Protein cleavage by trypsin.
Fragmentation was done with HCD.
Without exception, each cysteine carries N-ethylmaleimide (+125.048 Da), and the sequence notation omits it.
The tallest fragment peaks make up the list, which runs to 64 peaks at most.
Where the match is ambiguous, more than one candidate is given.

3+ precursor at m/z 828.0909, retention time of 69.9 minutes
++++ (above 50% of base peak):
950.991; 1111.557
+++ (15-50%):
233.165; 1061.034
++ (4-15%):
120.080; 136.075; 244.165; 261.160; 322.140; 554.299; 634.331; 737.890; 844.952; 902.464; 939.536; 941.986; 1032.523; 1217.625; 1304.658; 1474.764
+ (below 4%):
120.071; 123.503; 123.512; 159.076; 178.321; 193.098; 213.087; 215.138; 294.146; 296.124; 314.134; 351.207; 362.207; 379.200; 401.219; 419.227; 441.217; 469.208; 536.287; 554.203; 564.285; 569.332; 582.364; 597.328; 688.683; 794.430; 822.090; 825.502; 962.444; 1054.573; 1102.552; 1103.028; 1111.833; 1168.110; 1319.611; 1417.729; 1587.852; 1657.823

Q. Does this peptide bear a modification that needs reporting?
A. Negative.

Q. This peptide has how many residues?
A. It has 22 residues.

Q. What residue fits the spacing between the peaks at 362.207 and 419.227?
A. Here the gap is 57.020, a match for glycine (G) with its residue mass of 57.021.

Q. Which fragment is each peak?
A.
244.165  y_2
582.364  y_5
825.502  y_7
939.536  y_8
1054.573  y_9
1217.625  y_10
1304.658  y_11
1474.764  y_13
737.890  y_13^2
1587.852  y_14
794.430  y_14^2
844.952  y_15^2
902.464  y_16^2
950.991  y_17^2
1032.523  y_18^2
1061.034  y_19^2
1111.557  y_20^2
1168.110  y_21^2
261.160  b_2
362.207  b_3
419.227  b_4
941.986  y_17-H2O^2
1102.552  y_20-H2O^2
401.219  b_4-H2O
564.285  b_5-H2O
233.165  a_2
822.090  prec-H2O^3
159.076  internal TG
213.087  internal PD
215.138  internal IT
296.124  internal PDT-H2O
314.134  internal PDT
322.140  internal TGY
597.328  internal PDTLGL
120.080  immonium F
136.075  immonium Y

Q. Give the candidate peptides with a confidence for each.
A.
1) FITGYPDTLGLSYDNSRPQLPK (99%)

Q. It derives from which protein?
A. Rho-GAP domain-containing protein (FGENESH: predicted gene_2.329, A0A0K3C6L9, Rhodotorula toruloides), residues 311 to 332.